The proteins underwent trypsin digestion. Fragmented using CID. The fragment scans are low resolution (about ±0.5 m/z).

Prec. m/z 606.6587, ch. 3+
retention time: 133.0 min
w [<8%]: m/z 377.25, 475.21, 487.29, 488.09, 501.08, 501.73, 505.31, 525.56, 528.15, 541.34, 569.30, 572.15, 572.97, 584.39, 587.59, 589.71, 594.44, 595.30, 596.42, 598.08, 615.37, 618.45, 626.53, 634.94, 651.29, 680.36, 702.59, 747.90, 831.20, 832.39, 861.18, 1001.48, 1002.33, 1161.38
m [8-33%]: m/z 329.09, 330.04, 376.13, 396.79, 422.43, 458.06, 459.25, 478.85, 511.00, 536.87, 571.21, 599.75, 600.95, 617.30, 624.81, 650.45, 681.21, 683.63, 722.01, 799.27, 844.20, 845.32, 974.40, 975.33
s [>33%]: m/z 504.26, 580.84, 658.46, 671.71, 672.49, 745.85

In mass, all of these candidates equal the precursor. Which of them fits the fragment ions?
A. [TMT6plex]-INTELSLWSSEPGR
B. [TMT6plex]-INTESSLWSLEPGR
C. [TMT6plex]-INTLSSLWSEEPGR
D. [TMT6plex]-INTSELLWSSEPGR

[TMT6plex]-INTESSLWSLEPGR, labeled B. The number of matched b and y ions is 3 for A, 11 for B, 7 for C and 4 for D.

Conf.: confident
Labelled peaks:
  329.09 y3
  458.06 y4
  478.85 b7-H2O 2+
  571.21 y5
  572.15 y5 M+1
  580.84 b8 2+
  600.95 prec-H2O 3+
  624.81 b9 2+
  671.71 b10-H2O 2+
  681.21 y12 2+
  745.85 b11 2+
  974.40 b7